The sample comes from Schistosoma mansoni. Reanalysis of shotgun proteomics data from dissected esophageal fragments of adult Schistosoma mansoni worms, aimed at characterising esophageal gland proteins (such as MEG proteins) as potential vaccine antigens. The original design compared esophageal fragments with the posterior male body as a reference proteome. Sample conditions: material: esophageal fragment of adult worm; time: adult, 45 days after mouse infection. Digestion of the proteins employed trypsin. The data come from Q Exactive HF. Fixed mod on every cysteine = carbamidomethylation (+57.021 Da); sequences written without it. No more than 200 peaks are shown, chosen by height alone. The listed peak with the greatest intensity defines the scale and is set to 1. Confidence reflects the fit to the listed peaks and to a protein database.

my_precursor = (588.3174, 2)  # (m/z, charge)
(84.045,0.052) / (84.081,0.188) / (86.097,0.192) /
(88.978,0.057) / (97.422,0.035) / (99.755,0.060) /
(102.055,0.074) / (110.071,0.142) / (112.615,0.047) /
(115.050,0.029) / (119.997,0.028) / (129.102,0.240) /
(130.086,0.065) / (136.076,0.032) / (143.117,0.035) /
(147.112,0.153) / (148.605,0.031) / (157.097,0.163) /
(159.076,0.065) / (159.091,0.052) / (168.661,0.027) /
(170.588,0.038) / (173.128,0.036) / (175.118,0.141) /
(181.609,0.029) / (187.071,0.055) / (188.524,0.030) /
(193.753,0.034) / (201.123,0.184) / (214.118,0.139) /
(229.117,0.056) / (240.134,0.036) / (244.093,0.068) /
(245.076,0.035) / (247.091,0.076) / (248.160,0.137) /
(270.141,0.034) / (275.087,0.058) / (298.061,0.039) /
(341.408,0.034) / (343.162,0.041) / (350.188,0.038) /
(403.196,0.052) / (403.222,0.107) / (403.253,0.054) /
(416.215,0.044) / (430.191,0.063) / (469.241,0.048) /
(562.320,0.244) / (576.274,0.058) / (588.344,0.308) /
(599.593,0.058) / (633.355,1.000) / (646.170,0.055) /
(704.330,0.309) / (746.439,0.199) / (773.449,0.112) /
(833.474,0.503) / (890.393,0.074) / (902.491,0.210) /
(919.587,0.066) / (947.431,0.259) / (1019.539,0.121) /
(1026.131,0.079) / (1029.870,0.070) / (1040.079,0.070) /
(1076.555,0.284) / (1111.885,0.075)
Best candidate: VGGESIAGGTVTK (prob. 99%)
Mods: none | Theoretical neutral mass: 1174.6194 Da | Error: +0.7 ppm | Bonds covered: 9 of 12 | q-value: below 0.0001 | Order not fixed by the main ion series: G8-V11
Peak identities:
147.112: y1
248.160: y2
562.320: y6
633.355: y7
746.439: y8
833.474: y9
1019.539: y11
1076.555: y12
157.097: b2
214.118: b3
343.162: b4
430.191: b5
130.086: y1-NH3
129.102: a2
115.050: internal GG
159.076: internal GT
173.128: internal SI-CO
187.071: internal GE
201.123: internal SI
244.093: internal GGE
84.045: imm. E-H2O
84.081: imm. K-NH3
86.097: imm. L/I
102.055: imm. E